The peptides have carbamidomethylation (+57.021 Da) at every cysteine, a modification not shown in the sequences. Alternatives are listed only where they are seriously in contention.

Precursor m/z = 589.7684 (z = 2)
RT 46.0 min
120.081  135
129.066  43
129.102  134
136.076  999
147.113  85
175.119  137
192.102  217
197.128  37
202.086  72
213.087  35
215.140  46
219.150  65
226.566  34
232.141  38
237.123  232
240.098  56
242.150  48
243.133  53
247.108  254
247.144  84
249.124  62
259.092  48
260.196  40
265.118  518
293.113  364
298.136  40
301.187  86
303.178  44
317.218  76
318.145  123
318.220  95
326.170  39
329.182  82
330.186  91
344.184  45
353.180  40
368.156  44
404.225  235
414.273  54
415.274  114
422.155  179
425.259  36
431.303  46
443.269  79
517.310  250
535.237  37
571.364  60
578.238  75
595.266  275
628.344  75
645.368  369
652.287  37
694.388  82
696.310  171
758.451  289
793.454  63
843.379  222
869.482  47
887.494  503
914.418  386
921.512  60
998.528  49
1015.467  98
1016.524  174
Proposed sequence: YTAFTPCYR [confident]
Calculated mass: 1177.5226 Da
Precursor mass error: -0.3 ppm
Explained intensity: 43%
Cleavages seen: 6 of 8
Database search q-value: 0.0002
Species: Fervidobacterium pennivorans
Measured neutral mass: 1177.522 Da
Order not shown by the fragments: P6-Y8
Fragment annotation: imm(F) at 120.08, imm(Y) at 136.08, y1 at 175.12, a2 at 237.12, b2-H2O at 247.11, int. FT at 249.12, b2 at 265.12, y4²⁺ at 298.14, b3-H2O at 318.15, y4-NH3 at 578.24, y4 at 595.27, y5 at 696.31, y6 at 843.38, y7 at 914.42, y8 at 1015.47
Probable second peptide in the scan: YEELQITAGR [z=2] - y2 at 232.14, b2 at 293.11, y3 at 303.18, y4 at 404.23, b3 at 422.16, y5 at 517.31, b4 at 535.24, y6 at 645.37, y7 at 758.45, y8 at 887.49

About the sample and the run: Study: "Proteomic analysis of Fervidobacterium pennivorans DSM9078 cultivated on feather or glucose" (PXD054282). organism=Fervidobacterium pennivorans DSM 9078. Sample conditions: strain: DSM 9078; genome: CP003260. The sample was digested using trypsin. Measured on Orbitrap Exploris 480.